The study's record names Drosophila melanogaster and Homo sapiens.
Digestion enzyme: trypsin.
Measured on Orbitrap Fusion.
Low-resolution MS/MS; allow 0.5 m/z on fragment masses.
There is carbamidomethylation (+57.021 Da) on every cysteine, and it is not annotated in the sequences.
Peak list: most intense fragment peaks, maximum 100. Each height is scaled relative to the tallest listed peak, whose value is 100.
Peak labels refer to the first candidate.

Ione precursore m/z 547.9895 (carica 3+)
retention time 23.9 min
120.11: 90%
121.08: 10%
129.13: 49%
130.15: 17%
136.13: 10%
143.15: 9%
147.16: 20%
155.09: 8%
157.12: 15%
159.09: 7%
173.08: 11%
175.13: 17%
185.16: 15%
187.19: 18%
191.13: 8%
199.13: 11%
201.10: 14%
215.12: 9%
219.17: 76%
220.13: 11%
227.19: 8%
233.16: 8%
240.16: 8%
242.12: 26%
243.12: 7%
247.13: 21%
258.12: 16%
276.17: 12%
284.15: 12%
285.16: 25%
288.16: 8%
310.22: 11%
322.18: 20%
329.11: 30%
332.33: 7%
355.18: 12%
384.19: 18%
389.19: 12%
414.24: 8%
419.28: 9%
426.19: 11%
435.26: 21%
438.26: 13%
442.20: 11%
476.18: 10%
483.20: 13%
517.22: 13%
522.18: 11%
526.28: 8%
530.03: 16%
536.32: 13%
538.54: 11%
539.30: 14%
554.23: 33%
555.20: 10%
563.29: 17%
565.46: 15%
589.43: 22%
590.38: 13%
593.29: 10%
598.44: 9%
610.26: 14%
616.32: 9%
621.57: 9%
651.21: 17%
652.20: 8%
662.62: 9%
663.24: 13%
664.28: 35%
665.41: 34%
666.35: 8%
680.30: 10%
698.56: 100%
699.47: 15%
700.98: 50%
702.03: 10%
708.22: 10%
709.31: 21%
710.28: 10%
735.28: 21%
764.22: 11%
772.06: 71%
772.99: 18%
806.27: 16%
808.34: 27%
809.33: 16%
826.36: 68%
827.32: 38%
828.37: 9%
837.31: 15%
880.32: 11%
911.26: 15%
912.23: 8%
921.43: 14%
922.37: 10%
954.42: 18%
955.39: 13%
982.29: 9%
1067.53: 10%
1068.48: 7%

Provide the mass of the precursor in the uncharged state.
Evaluating 3 × (m/z − 1.00728) gives 1640.947 Da.

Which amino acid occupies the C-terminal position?
Residue: arginine (R).

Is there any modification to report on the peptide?
No, none to report.

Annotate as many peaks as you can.
175.13 → y1
426.19 → y3
539.30 → y4
610.26 → y5
709.31 → y6
808.34 → y7
921.43 → y8
530.03 → y9^2
565.46 → y10^2
700.98 → y13^2
129.13 → b2
242.12 → b3
593.29 → y5-NH3
710.28 → y6+i
809.33 → y7+i
922.37 → y8+i

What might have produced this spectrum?
AGIASLAHLVVAIHNR
Probability correct: 99%

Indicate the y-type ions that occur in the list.
y1, y3, y4, y5, y6, y7, y8, y9, y10 and y13.

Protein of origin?
Uncharacterized protein, isoform A (Dmel\CG5877, Q9VXW9, Drosophila melanogaster), residues 841 to 856; it is shared, with other genes numbering 1.

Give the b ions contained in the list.
b2 and b3.